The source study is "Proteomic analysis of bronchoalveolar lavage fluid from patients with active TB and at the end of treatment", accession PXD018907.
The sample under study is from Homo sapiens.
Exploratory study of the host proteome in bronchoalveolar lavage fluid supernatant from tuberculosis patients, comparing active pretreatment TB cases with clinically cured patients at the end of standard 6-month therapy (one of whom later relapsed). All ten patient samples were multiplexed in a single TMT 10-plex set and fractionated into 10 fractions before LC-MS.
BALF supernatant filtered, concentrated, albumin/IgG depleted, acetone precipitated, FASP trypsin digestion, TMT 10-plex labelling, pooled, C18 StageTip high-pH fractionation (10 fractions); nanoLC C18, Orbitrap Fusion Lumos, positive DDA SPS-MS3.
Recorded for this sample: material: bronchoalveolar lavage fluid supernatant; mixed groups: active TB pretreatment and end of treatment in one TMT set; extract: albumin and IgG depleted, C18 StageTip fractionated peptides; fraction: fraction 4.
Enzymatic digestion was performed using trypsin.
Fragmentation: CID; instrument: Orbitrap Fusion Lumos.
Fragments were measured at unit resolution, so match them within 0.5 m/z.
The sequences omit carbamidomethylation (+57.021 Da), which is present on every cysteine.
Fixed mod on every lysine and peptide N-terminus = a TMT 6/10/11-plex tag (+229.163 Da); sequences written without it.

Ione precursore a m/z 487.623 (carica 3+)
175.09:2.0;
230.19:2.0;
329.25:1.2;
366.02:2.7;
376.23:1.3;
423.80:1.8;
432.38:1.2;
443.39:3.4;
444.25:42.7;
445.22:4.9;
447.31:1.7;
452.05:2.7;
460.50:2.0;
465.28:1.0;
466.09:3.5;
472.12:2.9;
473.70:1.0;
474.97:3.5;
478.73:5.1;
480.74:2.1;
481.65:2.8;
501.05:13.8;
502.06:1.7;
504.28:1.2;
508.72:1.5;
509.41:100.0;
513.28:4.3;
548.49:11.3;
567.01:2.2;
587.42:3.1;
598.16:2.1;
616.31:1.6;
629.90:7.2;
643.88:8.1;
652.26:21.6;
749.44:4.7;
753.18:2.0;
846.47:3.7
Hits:
1. VDGPPPRPQLR, 99%
Molecular formula: C62[13C]4H110N19[15N]O17
Monoisotopic mass: 1459.8462 Da
Backbone bonds with an ion: 7 of 10
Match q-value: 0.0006
Organism: Homo sapiens
Specificity: one end was not made by the enzyme
Fragment ions: 175.09 y1; 329.25 b1; 444.25 b2; 445.22 b2 isotope; 474.97 b7(2+); 480.74 y8(2+); 481.65 precursor-18(3+); 501.05 y9-17(2+); 509.41 y9(2+); 513.28 y4; 567.01 y10(2+); 587.42 b9(2+); 598.16 b4; 643.88 b10(2+); 749.44 y6-17; 846.47 y7-17